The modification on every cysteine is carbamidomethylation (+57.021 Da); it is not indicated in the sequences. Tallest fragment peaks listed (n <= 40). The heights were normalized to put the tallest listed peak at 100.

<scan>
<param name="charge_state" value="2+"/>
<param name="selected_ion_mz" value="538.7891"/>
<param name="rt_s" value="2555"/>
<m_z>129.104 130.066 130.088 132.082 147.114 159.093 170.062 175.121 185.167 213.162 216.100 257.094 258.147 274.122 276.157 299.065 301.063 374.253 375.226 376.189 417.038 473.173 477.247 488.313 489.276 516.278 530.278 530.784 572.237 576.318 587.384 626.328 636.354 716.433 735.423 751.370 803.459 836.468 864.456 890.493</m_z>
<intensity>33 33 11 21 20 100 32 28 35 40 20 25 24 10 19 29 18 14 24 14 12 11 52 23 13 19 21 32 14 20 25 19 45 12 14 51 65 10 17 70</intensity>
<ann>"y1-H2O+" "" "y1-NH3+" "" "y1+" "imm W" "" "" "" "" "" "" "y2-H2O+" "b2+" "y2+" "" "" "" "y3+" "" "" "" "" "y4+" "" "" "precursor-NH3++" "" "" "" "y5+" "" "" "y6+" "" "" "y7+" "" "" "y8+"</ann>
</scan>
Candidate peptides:
1) WSSEVLVQ[Deamidated]K | firm, 99%
Molecular formula: C49H77N11O16
Monoisotopic mass: 1075.5550 Da
Error: +8.0 ppm
Share of listed intensity explained: 42%
Protein: PDCD10 and GCKIII kinases-associated protein 1 (PGCKA1, Q8IY42)
Position in protein: 45-53
Organism: Homo sapiens
Order not fixed by the main ion series: none

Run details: Organism(s): Homo sapiens. Peptides were generated by digestion with trypsin. The spectra were recorded with HCD fragmentation.